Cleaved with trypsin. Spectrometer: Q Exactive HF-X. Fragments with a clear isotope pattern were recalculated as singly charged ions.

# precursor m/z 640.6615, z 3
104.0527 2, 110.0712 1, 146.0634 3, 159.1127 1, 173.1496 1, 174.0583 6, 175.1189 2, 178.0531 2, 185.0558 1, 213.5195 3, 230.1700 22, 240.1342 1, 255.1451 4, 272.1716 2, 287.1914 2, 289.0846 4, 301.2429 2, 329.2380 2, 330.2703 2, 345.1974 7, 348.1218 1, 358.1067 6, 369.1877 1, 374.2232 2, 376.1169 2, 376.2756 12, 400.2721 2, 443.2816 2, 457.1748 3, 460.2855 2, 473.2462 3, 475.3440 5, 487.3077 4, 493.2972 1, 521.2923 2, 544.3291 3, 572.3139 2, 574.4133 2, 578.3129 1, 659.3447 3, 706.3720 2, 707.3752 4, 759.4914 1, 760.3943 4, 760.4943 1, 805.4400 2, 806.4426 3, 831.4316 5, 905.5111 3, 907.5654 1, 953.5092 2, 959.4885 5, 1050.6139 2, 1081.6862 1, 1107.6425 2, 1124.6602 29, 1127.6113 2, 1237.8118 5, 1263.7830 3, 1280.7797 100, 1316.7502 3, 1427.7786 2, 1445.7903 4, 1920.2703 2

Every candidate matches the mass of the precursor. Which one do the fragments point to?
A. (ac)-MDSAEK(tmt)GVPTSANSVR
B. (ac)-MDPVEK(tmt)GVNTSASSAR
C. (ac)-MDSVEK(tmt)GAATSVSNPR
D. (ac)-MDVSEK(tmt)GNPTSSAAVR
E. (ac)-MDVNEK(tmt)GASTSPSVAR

Answer: C, (ac)-MDSVEK(tmt)GAATSVSNPR.

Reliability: 99%
Peaks accounted for: y1 at 175.1189; y2 at 272.1716; y4 at 473.2462; y5 at 572.3139; y6 at 659.3447; y7 at 760.3943; y8 at 831.4316; y10 at 959.4885; y11 at 1316.7502; y12 at 1445.7903; b1 at 174.0583; b2 at 289.0846; b3 at 376.1169; y2-NH3 at 255.1451; y3-NH3 at 369.1877; y12-H2O at 1427.7786; b3-H2O at 358.1067; b4-H2O at 457.1748; a1 at 146.0634; a3 at 348.1218; int EK(tmt)G at 544.3291; immonium M at 104.0527; cleaved tag at 230.1700